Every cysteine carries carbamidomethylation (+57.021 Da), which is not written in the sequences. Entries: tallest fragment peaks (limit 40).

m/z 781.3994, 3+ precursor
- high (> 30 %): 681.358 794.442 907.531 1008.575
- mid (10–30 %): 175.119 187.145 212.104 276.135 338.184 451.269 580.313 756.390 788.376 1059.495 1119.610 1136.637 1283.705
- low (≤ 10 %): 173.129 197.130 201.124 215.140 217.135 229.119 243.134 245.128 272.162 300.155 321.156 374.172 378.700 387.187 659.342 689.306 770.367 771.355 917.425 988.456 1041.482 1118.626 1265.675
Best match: SALDSTNVEAAFQTILTEIYR
Posterior probability: 0.99
Chemical formula: C103H164N26O36
Calculated monoisotopic mass: 2341.1802 Da
Intensity explained: 89%
Bond coverage: 16 of 20
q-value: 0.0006
Protein match: Ras-related protein Rab-11A (RAB11A, P62491)
Location: 154-174
Taxon: Homo sapiens
Precursor neutral mass: 2341.176 Da
Ions assigned: 175.119: y1 | 187.145: int TI-CO | 197.130: int TI-H2O | 201.124: int LD-CO | 215.140: int TI | 229.119: int LD | 243.134: int EI | 272.162: b3 | 276.135: int FQ | 300.155: int ALD | 321.156: y2-NH3 | 338.184: y2 | 387.187: b4 | 451.269: y3 | 580.313: y4 | 681.358: y5 | 689.306: b7 | 770.367: b8-H2O | 771.355: b8-NH3 | 788.376: b8 | 794.442: y6 | 907.531: y7 | 917.425: b9 | 988.456: b10 | 1008.575: y8 | 1041.482: b11-H2O | 1059.495: b11 | 1118.626: y9-H2O | 1119.610: y9-NH3 | 1136.637: y9 | 1265.675: y10-H2O | 1283.705: y10

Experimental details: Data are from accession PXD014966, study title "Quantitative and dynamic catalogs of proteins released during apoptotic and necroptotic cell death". The sample derives from Homo sapiens. Sample details: time: 7 h; method: label-free. The proteins were cleaved with trypsin. Spectra were acquired by HCD fragmentation.